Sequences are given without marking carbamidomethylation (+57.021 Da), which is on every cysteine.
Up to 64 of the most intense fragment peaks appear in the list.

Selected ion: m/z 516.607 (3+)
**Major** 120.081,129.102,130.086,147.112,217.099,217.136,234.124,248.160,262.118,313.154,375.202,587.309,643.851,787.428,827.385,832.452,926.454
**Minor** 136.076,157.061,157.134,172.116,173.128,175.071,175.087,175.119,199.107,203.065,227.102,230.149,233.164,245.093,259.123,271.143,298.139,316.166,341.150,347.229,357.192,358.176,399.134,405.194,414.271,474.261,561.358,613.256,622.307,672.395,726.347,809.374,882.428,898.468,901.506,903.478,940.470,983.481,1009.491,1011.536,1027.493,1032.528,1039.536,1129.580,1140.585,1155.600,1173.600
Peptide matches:
#1 NFLPEDRDLTVTK | 99%
Mods: none | Matched intensity: 51% | Cleavages seen: 7 of 12 | Source protein: SLY1 protein (SMACR_07829, A0A8S8ZNL5) | Position in protein: 559-571 | Precursor neutral mass: 1546.799 Da | Order not shown by the fragments: N1-F2, P4-E5, D6-D8, L9-T10
Matched peaks: 120.08 (imm(F)), 129.10 (y1-H2O), 130.09 (y1-NH3), 147.11 (y1), 199.11 (int PE-CO), 227.10 (int PE), 230.15 (y2-H2O), 234.12 (a2), 245.09 (b2-NH3), 248.16 (y2), 262.12 (b2), 347.23 (y3), 357.19 (b3-H2O), 358.18 (b3-NH3), 375.20 (b3), 474.26 (y8++), 561.36 (y5), 587.31 (y10++), 613.26 (int PEDRD), 643.85 (y11++), 1155.60 (y10-H2O), 1173.60 (y10)
Probably co-isolated: SDTDPEAPIHYFR (3+), giving 175.12 (y1), 203.07 (b2), 622.31 (y4), 903.48 (y7), 1032.53 (y8), 1129.58 (y9)

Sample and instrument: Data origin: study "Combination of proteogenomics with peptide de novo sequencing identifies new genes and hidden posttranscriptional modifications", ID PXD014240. The biological source of the sample is Sordaria macrospora. Experimental condition: strain: R19027 (wild type); genotype: wild type; genome: PRJNA391581; material: mycelium; time: 7 days; medium: BMM liquid medium; method: trypsin digestion, pH 8. The protease used was trypsin.